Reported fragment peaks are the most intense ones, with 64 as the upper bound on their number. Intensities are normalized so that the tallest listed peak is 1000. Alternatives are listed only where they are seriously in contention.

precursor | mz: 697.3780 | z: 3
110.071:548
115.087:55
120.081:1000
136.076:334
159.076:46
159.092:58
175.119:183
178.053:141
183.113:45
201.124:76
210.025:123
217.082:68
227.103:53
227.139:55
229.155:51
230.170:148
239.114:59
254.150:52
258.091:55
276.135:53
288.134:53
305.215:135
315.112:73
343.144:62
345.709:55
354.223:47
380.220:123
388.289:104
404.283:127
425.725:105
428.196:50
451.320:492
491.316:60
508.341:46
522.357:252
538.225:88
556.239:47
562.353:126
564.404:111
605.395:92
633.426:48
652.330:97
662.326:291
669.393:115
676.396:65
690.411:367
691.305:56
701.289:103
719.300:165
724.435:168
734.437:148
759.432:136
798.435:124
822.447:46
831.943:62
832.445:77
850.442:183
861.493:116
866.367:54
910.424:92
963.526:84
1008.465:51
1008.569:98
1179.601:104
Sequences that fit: {"[+304.2071]-VSAQC[+57.0215]LSEIEM[+15.9949]AK[+304.2071]": "99%"}
Modifications: a TMTpro tag on the N-terminus, carbamidomethylation on C5, oxidation on M11 and a TMTpro tag on K13 | Molecular formula: C76[13C]14H154N18[15N]4O29S2 | Monoisotopic mass: 2089.1045 Da | Error: +3.7 ppm | Measured neutral mass: 2089.112 Da | Order not shown by the fragments: S7-E8
Labelled peaks: 451.320 -> y1, 522.357 -> y2, 669.393 -> y3, 798.435 -> y4, 404.283 -> b1, 491.316 -> b2, 562.353 -> b3, 690.411 -> b4, 850.442 -> b5, 963.526 -> b6, 1179.601 -> b8, 605.395 -> y3-64, 734.437 -> y4-64, 822.447 -> a5, 305.215 -> intact tag

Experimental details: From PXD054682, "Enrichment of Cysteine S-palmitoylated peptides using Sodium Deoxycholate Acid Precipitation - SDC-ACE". The study covers Acyrthosiphon pisum and Mus musculus. The study introduces SDC-ACE, an enrichment method for S-palmitoylated peptides based on their co-precipitation with sodium deoxycholate under acidic conditions. It is applied to mouse brain, to six mouse tissues compared by TMTpro labelling, and to brains of diabetic db/db mice versus wild type. Experimental condition: material: tissue membrane protein fraction (pooled TMT mix of six tissues); tmt channels: kidney, heart, brain, liver, brown adipose tissue, white adipose tissue (2 replicates each), tissue mixture; extract: SDC-ACE enriched de-palmitoylated peptides; method: TMTpro labelling, high pH RP fractionation, Orbitrap Exploris 480, HCD; fraction: high pH fraction 04. Protein digestion was performed with trypsin. Dissociation method: HCD.